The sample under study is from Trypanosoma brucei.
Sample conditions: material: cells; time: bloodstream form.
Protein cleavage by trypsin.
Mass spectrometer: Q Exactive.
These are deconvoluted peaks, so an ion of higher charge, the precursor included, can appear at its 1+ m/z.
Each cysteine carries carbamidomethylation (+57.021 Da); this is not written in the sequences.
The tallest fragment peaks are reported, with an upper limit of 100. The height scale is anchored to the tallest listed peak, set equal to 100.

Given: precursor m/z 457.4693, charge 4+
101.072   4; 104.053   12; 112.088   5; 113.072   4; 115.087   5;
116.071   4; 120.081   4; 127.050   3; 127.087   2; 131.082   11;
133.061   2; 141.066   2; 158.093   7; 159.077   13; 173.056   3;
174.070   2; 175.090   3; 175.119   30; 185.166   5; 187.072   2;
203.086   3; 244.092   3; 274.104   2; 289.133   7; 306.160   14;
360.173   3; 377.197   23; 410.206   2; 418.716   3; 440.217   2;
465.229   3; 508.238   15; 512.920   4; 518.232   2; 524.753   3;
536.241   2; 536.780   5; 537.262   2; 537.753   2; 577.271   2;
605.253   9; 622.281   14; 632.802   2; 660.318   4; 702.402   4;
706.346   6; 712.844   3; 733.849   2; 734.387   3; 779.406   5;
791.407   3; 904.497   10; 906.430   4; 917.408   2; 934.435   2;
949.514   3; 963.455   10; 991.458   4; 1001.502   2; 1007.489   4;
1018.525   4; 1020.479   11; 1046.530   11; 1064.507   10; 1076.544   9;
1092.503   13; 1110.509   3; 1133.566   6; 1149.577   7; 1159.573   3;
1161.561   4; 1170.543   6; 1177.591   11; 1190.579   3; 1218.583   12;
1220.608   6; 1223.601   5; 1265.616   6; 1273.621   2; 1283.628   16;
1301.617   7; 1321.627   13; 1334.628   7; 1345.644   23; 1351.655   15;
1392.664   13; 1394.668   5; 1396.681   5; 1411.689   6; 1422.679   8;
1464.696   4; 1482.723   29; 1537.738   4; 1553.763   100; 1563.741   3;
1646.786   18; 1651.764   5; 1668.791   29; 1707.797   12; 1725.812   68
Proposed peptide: no reliable match